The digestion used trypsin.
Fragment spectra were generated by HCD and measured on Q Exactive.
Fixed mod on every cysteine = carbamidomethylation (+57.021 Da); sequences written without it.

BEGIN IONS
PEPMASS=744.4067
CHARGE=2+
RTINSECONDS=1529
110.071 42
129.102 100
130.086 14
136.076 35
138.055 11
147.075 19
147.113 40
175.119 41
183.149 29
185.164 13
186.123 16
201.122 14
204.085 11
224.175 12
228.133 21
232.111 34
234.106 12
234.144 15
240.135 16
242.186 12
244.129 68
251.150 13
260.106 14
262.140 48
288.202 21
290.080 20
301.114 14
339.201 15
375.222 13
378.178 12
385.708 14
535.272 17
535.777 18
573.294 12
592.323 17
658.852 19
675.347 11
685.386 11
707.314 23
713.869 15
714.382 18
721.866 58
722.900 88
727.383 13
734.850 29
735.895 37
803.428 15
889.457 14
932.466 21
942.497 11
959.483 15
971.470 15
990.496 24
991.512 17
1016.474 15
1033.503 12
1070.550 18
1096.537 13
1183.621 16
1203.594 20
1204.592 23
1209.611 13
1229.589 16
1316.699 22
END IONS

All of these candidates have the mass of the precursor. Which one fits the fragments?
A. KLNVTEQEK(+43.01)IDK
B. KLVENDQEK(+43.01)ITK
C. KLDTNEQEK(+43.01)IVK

Best fit: A

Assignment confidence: 0.90
Matched peaks: {"y1": 147.11, "y2": 262.14, "y3": 375.22, "y6": 803.43, "y7": 932.47, "y8": 1033.50, "b2": 242.19, "b6": 685.39, "b8": 942.50, "y1-H2O": 129.10, "y1-NH3": 130.09, "y2-H2O": 244.13, "y8-NH3": 1016.47, "y10-NH3": 1229.59, "b2-H2O": 224.18, "b3-NH3": 339.20, "precursor-NH3^2": 735.90}